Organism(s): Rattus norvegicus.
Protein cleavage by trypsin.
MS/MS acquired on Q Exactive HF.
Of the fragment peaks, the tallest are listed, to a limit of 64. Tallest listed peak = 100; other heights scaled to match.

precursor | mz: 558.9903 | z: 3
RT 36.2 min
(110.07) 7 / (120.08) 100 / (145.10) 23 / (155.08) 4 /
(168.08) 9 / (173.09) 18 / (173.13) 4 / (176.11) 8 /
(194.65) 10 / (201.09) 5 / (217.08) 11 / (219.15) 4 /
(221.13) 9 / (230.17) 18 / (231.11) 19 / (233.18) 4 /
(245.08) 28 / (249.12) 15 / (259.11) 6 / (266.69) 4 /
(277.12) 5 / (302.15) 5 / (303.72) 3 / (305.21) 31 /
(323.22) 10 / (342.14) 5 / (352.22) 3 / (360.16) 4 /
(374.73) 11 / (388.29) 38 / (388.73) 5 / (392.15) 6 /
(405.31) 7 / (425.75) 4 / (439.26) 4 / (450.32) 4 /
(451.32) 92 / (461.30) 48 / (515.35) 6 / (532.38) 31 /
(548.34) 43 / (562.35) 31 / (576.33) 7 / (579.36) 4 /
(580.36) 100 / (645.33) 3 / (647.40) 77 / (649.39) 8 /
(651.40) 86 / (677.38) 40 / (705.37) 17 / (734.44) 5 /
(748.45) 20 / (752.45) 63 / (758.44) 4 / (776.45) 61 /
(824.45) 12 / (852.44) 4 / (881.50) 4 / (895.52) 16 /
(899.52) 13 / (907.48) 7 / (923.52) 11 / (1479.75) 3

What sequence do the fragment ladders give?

Precursor (3+) at m/z 558.9903: neutral mass 1673.949 Da.

y ladder (C-terminus first), start = water + proton (19.018):
y1 451.32: +432.30 = K(+304.21)
y2 580.36: +129.04 = E
y3 651.40: +71.04 = A
y4 752.45: +101.05 = T
y5 899.52: +147.07 = F
MH+ minus the last y ion: 775.44 = a gap of unknown composition

The b ions, taken from the N-terminus, build up from a proton (1.007):
b2 532.38: +531.37 = a gap that fits K(+304.21) + V (order open)
b3 647.40: +115.02 = D
b4 776.45: +129.05 = E
b5 923.52: +147.07 = F

So far the sequence reads (531.37 Da)DEFTAEK(tmtpro), with masses in place of the unread parts.

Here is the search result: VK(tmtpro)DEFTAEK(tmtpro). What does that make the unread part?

Gap 531.37 -> VK(tmtpro) (531.371)
Total: 1673.949 Da calculated, 1673.949 Da from the precursor.

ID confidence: very strong
What each peak is:
y2: 580.36
immonium F: 120.08
y1: 451.32
y3: 651.40
b3: 647.40
y4: 752.45
b4: 776.45
K(tmtpro)D internal: 548.34
K(tmtpro)DE internal: 677.38
cleaved tag: 305.21
b2: 532.38
y2-H2O: 562.35
DE internal: 245.08
TA-CO internal: 145.10
a4: 748.45
FT-H2O internal: 231.11
TA internal: 173.09
a5: 895.52
FT internal: 249.12
y5: 899.52
K(tmtpro)DEF internal: 824.45
DE-CO internal: 217.08
b5: 923.52
FT-CO internal: 221.13
EF-H2O internal: 259.11
b2-NH3: 515.35
DEF internal: 392.15
y4-H2O: 734.44
b4++: 388.73
EF internal: 277.12
AE internal: 201.09
b2++: 266.69
TA-H2O internal: 155.08
b4-H2O: 758.44
y5-H2O: 881.50